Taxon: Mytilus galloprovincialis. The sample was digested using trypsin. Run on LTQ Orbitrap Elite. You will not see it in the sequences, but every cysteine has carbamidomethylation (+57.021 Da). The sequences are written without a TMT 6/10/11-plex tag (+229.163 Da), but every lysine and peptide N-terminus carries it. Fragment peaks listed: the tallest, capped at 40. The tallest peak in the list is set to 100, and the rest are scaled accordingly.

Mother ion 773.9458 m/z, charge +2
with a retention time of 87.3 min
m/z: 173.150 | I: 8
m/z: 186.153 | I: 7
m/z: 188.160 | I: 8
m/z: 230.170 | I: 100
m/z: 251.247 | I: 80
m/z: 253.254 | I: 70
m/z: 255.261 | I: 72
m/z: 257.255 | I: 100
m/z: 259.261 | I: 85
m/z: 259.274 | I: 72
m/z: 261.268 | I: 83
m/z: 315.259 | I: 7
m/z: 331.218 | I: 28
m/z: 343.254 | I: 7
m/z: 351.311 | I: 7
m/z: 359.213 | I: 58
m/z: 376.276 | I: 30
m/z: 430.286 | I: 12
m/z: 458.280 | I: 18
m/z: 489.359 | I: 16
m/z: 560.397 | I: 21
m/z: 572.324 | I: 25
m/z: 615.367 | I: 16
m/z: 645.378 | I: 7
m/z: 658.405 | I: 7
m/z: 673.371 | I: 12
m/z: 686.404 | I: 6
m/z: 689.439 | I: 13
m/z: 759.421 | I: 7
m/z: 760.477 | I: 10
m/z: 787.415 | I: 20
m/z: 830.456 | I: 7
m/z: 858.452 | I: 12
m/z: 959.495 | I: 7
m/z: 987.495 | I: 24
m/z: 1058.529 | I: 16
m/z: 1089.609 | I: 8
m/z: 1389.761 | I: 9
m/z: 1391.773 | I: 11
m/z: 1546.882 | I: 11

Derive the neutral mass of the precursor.
Multiplying (m/z − 1.00728) by 2 gives a neutral mass of 1545.877 Da.

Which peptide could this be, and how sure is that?
EVNTNAEALK
ID confidence: 0.99

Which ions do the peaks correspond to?
mz,ion
230.170,tag ion
331.218,a1
359.213,b1
376.276,y1
430.286,a2
458.280,b2
489.359,y2
560.397,y3
572.324,b3
645.378,a4
673.371,b4
689.439,y4
759.421,a5
760.477,y5
787.415,b5
830.456,a6
858.452,b6
959.495,a7
987.495,b7
1058.529,b8
1089.609,y8
1546.882,precursor